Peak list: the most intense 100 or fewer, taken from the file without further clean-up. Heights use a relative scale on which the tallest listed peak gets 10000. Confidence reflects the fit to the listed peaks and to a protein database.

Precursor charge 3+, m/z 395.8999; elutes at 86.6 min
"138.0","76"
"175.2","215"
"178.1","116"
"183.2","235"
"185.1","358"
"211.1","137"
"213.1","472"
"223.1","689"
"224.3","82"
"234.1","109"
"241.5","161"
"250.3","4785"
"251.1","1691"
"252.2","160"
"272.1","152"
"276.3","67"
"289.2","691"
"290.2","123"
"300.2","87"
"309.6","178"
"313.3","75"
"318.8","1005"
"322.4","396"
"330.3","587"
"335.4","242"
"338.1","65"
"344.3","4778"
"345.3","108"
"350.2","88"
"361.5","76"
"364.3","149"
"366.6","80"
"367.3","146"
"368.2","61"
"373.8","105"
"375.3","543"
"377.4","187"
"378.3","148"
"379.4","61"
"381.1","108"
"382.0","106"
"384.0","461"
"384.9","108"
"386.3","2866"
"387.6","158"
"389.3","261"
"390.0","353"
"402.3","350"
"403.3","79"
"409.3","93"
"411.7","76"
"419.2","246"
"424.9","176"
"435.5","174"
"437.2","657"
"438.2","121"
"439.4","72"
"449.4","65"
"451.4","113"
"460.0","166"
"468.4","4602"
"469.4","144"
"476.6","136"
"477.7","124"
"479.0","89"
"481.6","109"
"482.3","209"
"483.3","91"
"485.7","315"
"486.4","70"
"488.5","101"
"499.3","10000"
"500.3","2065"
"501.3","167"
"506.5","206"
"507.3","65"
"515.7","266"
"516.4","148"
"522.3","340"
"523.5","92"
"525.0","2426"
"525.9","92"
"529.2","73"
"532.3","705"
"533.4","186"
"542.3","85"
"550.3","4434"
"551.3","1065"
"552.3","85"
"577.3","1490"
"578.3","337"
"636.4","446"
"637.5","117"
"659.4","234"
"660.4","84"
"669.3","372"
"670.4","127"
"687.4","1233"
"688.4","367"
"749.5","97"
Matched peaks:
175.2 → y1
289.2 → y2
402.3 → y3
499.3 → y4
250.3 → y4 2+
636.4 → y5
318.8 → y5 2+
375.3 → y6 2+
468.4 → y8 2+
525.0 → y9 2+
437.2 → b4
550.3 → b5
687.4 → b6
344.3 → b6 2+
506.5 → b9 2+
482.3 → y4-NH3
419.2 → b4-H2O
223.1 → a2
403.3 → y3 isotope
438.2 → b4 isotope
483.3 → y4-NH3 isotope
500.3 → y4 isotope
551.3 → b5 isotope
637.5 → y5 isotope
688.4 → b6 isotope
Hits: {"HLSVLHPINR": "99%"}
Monoisotopic mass: 1184.6778 Da; Explained intensity: 69%; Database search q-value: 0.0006; Neutral mass: 1184.678 Da; Order not shown by the fragments: S3-V4

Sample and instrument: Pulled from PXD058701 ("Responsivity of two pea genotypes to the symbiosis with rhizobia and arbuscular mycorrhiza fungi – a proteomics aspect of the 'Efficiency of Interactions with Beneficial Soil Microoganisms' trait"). Organism: Lathyrus oleraceus. The study compares root proteome responses of a highly symbiotically responsive pea genotype (k-8274) and a low-responsive genotype (k-3358) grown in non-sterile soil. Plants were left uninoculated, given mineral nitrogen, inoculated with rhizobia, or co-inoculated with rhizobia and arbuscular mycorrhizal fungi, and roots were harvested after four weeks. This deposit holds only a subset of runs (control and rhizobia plus AMF). Sample details: strain: k-3358 (low responsive); material: root; treatment: Rhizobium leguminosarum bv. viciae RCAM 1026 + arbuscular mycorrhizal fungi; time: 4 weeks growth; medium: non-sterile soil. Protease: trypsin. Setup: LTQ Orbitrap, CID. Fragment m/z values are accurate only to about 0.5.